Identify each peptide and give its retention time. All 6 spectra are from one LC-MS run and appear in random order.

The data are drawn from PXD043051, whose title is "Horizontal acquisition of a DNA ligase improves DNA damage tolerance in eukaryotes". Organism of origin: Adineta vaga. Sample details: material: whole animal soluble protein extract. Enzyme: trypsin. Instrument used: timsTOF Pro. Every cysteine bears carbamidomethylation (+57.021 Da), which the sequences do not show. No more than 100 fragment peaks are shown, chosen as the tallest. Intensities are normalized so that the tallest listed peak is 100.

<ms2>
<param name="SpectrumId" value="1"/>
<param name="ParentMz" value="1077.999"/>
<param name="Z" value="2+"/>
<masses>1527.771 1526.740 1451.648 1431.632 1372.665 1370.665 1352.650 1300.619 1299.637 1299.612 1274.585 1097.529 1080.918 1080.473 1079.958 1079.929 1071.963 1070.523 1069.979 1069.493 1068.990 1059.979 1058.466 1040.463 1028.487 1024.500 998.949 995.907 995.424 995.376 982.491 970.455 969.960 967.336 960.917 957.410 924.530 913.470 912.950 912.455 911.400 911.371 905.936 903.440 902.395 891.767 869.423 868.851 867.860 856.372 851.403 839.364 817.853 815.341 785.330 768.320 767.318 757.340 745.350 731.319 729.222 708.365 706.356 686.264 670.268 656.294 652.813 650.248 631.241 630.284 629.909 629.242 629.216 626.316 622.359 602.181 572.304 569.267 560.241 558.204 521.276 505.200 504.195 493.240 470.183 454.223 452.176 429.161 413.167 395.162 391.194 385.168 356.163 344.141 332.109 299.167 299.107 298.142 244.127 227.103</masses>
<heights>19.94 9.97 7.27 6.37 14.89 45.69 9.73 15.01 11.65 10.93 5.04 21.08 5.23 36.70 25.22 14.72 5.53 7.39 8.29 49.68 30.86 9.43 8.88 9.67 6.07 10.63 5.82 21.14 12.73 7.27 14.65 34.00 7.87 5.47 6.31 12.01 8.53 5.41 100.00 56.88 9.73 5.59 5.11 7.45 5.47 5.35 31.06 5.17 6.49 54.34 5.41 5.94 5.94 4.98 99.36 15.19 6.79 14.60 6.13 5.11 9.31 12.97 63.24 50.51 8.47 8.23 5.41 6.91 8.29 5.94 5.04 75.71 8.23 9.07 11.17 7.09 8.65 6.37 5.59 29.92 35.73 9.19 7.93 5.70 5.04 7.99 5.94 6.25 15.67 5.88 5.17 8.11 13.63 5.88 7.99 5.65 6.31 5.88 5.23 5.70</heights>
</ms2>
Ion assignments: PQ(+0.98) internal 227.103 | PQ(+0.98)A internal 298.142 | b(3) 332.109 | DPQ(+0.98)A internal 413.167 | b(4) 429.161 | y(4) 521.276 | b(5) 558.204 | b(6) 629.242 | b(7) 686.264 | y(6) 706.356 | a(8) 757.340 | b(8)-H2O 767.318 | b(8) 785.330 | y(7)-H2O 851.403 | b(9) 856.372 | y(7) 869.423 | y(17)-H2O 2+ 903.440 | y(17) 2+ 912.455 | y(17) 2+ isotope 912.950 | b(10) 957.410 | y(18) 2+ 969.960 | y(8) 982.491 | b(11)-H2O 1040.463 | b(11) 1058.466 | p-H2O 2+ 1068.990 | p-NH3 2+ 1069.493 | y(9) 1097.529 | y(11) 1299.637 | y(12)-H2O 1352.650 | y(12) 1370.665 | b(14)-H2O 1431.632 | y(14) 1526.740
Best hit: SEDPQ(+0.98)AGVATTDLYGQCTLK [high]
Elution time: 53.6 minutes

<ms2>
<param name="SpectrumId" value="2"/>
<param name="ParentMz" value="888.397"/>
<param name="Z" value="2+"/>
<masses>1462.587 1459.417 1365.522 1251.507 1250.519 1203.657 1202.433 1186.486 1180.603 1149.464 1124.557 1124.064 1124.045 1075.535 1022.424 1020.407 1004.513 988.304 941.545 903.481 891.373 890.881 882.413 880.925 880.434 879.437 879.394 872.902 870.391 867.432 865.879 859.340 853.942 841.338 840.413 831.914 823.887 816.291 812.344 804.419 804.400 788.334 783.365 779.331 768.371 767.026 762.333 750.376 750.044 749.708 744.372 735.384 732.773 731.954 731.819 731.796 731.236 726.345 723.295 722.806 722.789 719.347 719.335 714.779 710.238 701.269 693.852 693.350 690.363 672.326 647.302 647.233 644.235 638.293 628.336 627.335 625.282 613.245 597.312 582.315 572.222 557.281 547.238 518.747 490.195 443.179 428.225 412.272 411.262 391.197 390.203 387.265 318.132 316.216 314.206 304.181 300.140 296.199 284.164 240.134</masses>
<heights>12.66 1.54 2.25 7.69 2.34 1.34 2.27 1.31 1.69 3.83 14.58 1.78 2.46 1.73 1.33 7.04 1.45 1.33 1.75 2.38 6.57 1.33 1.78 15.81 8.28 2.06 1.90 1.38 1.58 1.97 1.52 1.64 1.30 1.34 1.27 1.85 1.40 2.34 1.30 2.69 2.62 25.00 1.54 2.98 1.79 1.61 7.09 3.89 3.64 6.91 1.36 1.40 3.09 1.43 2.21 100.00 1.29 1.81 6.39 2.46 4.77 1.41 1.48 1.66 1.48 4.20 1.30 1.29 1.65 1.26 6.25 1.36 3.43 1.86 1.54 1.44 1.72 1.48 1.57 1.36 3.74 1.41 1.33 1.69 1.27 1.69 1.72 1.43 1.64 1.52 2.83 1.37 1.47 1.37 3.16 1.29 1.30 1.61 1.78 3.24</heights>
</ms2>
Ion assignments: b(3)-H2O 296.199 | b(3) 314.206 | y(3) 390.203 | b(4) 411.262 | PDTE internal 443.179 | PDTEE internal 572.222 | b(6) 627.335 | y(5) 647.302 | PDTEEE internal 701.269 | y(12)-H2O 2+ 722.789 | y(12)-NH3 2+ 723.295 | y(12) 2+ 731.796 | y(6) 762.333 | y(13)-H2O 2+ 779.331 | y(13) 2+ 788.334 | p-H2O 2+ 879.394 | y(7) 891.373 | y(8) 1020.407 | y(9) 1149.464 | y(10) 1250.519 | y(11) 1365.522 | y(12) 1462.587
Best hit: SLLPDTEEEN(+0.98)QEENK [high]
Elution time: 39.5 minutes

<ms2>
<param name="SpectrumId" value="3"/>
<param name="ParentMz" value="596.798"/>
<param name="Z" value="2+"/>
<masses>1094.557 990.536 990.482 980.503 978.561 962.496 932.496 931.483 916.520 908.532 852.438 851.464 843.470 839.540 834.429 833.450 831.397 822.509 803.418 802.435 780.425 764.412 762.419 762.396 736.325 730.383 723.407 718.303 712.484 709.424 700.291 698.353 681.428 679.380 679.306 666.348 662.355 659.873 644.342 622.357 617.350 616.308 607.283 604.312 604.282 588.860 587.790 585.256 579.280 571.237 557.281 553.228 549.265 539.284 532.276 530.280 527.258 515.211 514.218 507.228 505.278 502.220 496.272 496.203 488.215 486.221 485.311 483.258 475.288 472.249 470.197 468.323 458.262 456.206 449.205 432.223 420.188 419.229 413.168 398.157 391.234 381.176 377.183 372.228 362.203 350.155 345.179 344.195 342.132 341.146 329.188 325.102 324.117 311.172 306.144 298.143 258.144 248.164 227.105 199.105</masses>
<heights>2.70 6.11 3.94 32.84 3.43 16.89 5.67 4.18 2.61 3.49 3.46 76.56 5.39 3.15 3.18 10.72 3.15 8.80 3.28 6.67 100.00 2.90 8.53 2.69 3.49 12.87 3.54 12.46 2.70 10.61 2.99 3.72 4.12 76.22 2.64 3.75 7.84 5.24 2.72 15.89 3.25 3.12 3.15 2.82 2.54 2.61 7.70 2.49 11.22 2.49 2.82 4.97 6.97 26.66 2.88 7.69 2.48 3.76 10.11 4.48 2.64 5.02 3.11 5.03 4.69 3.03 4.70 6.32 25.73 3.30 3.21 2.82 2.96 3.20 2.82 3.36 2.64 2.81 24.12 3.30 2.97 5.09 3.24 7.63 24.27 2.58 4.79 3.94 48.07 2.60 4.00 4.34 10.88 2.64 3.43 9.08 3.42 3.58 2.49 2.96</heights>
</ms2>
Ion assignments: PE internal 227.105 | y(2) 248.164 | PEA internal 298.143 | TGF internal 306.144 | b(3)-H2O 324.117 | b(3) 342.132 | y(3)-H2O 344.195 | y(3)-NH3 345.179 | y(3) 362.203 | ATGF internal 377.183 | b(4) 413.168 | TGFI internal 419.229 | GFIN internal 432.223 | y(4)-NH3 458.262 | y(4) 475.288 | a(5) 486.221 | b(5)-H2O 496.203 | b(5) 514.218 | y(10)-H2O 2+ 530.280 | y(10) 2+ 539.284 | b(6)-H2O 553.228 | b(6) 571.237 | p-H2O 2+ 587.790 | y(5) 622.357 | y(6)-NH3 662.355 | y(6) 679.380 | b(7)-H2O 700.291 | b(7) 718.303 | y(7)-H2O 762.419 | y(7) 780.425 | b(8) 831.397 | y(8)-H2O 833.450 | y(8)-NH3 834.429 | y(8) 851.464 | y(9)-H2O 962.496 | y(9) 980.503
Best hit: DPEATGFINTK [high]
Elution time: 53.3 minutes

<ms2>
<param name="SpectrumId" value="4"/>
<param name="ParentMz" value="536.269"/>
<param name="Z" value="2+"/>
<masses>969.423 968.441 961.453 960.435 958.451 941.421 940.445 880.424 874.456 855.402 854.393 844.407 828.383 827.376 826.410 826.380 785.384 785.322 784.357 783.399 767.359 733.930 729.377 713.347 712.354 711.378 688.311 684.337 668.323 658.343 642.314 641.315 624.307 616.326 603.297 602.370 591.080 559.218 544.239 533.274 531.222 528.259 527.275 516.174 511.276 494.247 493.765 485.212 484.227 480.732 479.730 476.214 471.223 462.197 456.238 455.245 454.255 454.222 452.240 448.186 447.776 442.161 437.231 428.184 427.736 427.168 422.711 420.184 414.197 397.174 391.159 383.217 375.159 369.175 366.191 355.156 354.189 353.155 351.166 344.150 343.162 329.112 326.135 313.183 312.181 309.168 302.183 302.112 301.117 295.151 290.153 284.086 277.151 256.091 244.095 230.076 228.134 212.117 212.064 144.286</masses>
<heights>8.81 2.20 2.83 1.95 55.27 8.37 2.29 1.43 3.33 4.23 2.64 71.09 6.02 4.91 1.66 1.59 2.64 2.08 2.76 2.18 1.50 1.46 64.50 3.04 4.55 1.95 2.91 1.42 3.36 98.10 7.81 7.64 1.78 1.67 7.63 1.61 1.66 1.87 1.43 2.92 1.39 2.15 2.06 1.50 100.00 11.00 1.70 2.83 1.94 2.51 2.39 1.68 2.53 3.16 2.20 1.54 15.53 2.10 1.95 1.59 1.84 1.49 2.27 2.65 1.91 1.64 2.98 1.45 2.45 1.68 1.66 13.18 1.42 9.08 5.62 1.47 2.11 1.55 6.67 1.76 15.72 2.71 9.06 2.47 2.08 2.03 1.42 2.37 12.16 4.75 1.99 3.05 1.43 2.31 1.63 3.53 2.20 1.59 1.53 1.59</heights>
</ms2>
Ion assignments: b(2) 228.134 | ND internal 230.076 | y(2)-NH3 295.151 | NDA internal 301.117 | y(2) 312.181 | b(3)-NH3 326.135 | b(3) 343.162 | y(3)-NH3 366.191 | y(3) 383.217 | DAFG internal 391.159 | b(4)-NH3 397.174 | b(4) 414.197 | y(8) 2+ 422.711 | y(4)-NH3 437.231 | NDAF internal 448.186 | y(4) 454.255 | y(9)-NH3 2+ 471.223 | y(9) 2+ 479.730 | y(5)-NH3 494.247 | y(5) 511.276 | p-H2O 2+ 527.275 | b(5)-NH3 544.239 | y(6)-NH3 641.315 | y(6) 658.343 | y(7)-NH3 712.354 | y(7) 729.377 | y(8)-H2O 826.410 | y(8)-NH3 827.376 | y(8) 844.407 | y(9)-H2O 940.445 | y(9)-NH3 941.421 | y(9) 958.451
Best hit: INDAFGAAHR [high]
Elution time: 52.8 minutes

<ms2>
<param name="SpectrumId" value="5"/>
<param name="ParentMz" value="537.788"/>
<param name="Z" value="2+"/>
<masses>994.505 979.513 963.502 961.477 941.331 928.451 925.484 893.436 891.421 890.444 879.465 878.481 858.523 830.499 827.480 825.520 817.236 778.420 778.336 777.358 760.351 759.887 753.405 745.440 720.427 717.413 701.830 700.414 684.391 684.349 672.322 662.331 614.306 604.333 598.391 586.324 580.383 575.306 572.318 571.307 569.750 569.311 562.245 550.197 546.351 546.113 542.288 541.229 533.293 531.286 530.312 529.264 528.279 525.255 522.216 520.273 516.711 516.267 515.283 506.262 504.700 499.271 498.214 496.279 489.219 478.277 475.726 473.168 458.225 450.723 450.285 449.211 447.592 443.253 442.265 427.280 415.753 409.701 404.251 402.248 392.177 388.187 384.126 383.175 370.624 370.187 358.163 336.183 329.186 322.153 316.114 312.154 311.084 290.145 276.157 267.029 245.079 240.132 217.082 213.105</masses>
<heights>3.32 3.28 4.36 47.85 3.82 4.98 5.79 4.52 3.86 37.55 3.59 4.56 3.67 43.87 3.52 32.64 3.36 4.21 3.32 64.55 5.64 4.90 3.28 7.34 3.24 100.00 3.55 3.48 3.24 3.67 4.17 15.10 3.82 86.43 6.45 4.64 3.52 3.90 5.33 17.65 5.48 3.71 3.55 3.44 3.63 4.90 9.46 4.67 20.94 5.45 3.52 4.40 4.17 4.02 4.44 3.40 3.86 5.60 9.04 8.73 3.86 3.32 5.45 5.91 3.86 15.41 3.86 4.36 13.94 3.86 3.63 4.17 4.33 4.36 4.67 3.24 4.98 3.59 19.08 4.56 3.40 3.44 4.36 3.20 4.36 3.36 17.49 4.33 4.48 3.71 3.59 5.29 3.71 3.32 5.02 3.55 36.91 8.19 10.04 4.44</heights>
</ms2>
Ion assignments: a(2) 217.082 | b(2) 245.079 | y(2) 276.157 | b(3) 358.163 | y(3) 404.251 | y(7) 2+ 415.753 | LAEK internal 442.265 | AEKE internal 458.225 | y(4)-H2O 515.283 | y(4)-NH3 516.267 | p-NH3 2+ 529.264 | y(4) 533.293 | b(5) 542.288 | y(5)-H2O 586.324 | y(5) 604.333 | y(6) 717.413 | y(7) 830.499 | b(8) 928.451
Best hit: DELLAEKEK [high]
Elution time: 42.7 minutes

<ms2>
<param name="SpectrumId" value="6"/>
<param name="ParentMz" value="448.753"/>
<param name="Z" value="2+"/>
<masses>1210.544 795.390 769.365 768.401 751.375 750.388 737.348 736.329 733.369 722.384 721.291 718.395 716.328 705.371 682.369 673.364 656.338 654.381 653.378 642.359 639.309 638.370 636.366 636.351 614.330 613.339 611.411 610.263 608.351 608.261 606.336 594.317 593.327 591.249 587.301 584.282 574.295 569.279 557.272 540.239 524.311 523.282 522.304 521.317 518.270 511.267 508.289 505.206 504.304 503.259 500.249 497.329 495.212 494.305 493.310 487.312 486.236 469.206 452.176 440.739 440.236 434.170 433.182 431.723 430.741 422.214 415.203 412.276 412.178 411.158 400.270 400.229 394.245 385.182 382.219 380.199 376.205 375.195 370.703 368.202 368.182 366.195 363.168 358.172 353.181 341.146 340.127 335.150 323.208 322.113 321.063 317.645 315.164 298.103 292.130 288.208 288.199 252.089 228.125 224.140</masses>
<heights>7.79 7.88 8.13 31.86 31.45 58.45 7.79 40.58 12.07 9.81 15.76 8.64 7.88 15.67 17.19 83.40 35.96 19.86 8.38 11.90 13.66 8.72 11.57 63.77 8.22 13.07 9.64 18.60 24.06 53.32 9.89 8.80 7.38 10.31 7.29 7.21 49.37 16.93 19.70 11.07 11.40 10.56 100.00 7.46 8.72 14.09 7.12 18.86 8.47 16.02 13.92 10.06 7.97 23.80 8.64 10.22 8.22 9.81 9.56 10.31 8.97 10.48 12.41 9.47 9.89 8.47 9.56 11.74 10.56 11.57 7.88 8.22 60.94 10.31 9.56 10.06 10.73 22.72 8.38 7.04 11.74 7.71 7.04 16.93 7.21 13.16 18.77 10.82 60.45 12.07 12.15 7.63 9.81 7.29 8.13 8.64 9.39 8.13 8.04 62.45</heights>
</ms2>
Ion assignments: b(3) 323.208 | y(3)-NH3 358.172 | y(3) 375.195 | b(4) 394.245 | y(7) 2+ 400.229 | p-NH3 2+ 440.236 | y(4)-NH3 486.236 | a(5) 494.305 | y(4) 503.259 | b(5) 522.304 | y(5)-NH3 557.272 | y(5) 574.295 | a(6) 608.351 | b(6) 636.351 | b(7)-NH3 733.369 | b(7) 750.388
Best hit: PKPAQNNK [fairly high]
Elution time: 2.8 minutes